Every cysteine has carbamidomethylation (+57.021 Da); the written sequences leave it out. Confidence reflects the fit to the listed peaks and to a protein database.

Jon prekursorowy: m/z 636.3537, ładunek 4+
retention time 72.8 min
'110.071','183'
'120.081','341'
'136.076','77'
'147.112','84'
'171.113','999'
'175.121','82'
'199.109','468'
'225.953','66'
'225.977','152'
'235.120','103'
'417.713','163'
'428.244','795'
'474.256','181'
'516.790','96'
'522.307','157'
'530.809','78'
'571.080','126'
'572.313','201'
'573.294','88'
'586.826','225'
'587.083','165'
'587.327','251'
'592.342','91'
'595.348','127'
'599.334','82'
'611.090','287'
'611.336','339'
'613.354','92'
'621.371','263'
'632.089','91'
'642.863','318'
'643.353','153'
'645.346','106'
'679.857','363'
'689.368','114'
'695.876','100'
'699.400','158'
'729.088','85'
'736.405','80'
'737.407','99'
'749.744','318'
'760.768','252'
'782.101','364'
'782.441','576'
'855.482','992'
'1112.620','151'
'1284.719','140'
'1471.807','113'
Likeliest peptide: TPPPELLHM[+15.9949]LITAGSIPHVTVFR
Confidence in the match: strong
Modified residues: oxidation on M9 | Chemical formula: C117H188N30O31S | Calculated mass: 2541.3778 Da | Backbone bonds with an ion: 11 of 22 | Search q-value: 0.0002 | Residues the ladder does not order: P4-L10, G14-I16, P17-H18, T20-F22
Identified fragments: 110.071 H immonium | 120.081 F immonium | 171.113 a2 | 175.121 y1 | 199.109 b2 | 235.120 internal-PH | 428.244 y7(2+) | 522.307 y4 | 573.294 b10(2+) | 586.826 y21(4+) | 587.083 y21(4+) 13C | 592.342 y11(2+) | 611.090 y22(4+) | 611.336 y22(4+) 13C | 621.371 y5 | 632.089 precursor-17(4+) | 642.863 y12(2+) | 699.400 y13(2+) | 749.744 y20(3+) | 782.101 y21(3+) | 782.441 y21(3+) 13C | 855.482 y7 | 1112.620 y10 | 1284.719 y12

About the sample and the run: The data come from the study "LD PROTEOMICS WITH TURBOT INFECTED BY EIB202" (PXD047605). Sample from Scophthalmus maximus. Sample details: material: liver lipid droplets; time: 48 hours post-injection; treatment: PBS injection (control). The peptides result from digestion with trypsin. Instrument: Q Exactive HF; fragmentation: HCD.